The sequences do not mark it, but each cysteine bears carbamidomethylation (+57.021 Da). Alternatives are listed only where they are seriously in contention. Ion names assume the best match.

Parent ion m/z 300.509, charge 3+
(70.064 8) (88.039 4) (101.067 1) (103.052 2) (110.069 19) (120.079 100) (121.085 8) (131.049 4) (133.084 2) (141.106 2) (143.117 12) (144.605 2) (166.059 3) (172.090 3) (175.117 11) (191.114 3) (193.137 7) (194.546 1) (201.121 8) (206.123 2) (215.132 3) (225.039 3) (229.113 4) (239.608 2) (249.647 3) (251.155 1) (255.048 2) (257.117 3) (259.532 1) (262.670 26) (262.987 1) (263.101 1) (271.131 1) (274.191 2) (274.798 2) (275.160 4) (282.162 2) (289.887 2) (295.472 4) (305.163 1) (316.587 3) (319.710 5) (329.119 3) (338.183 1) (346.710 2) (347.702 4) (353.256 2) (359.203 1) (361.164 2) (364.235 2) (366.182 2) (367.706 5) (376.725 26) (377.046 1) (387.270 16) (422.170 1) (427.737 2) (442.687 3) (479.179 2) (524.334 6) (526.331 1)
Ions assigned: 88.039 immonium D, 110.069 immonium H, 120.079 immonium F, 175.117 y1, 262.670 y4^2+, 263.101 b2, 274.191 y2, 364.235 int(LHL), 376.725 y6^2+, 387.270 y3, 524.334 y4
First choice: FDLHLVR - near certain
Theoretical neutral mass: 898.5025 Da
Share of listed intensity explained: 59%
Bonds covered: 6 of 6
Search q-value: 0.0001
Protein match: Conditioned medium-induced protein 4 (HFX_0223, I3R154)
Organism: Haloferax mediterranei

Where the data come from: Sampled organism(s): Haloferax mediterranei ATCC 33500. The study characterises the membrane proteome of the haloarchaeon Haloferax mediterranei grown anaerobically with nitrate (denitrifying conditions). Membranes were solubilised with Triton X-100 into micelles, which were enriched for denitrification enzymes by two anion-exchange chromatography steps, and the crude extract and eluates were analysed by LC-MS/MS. Digestion: trypsin. The technique used to fragment the peptides was CID.